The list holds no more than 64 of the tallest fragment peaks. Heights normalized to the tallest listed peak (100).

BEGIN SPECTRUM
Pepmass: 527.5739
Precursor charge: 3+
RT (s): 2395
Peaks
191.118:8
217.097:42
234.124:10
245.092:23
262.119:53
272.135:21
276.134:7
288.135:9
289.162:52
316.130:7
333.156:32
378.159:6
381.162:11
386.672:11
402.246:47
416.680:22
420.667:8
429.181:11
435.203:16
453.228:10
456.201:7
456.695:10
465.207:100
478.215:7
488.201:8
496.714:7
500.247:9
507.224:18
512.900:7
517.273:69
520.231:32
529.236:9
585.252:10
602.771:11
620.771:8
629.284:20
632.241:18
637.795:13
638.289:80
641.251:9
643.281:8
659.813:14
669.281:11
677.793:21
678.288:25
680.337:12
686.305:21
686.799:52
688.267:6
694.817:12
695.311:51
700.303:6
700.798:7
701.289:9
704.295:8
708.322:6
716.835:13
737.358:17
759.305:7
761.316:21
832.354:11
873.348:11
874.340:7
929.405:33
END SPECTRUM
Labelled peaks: nothing assigned
Shortlist: unassigned
Precursor neutral mass: 1579.700 Da

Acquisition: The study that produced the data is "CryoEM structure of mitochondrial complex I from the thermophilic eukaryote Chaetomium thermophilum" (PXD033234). The analysed material came from Thermochaetoides thermophila. Digested with trypsin. MS2 spectra: HCD, acquired on Orbitrap Fusion Lumos.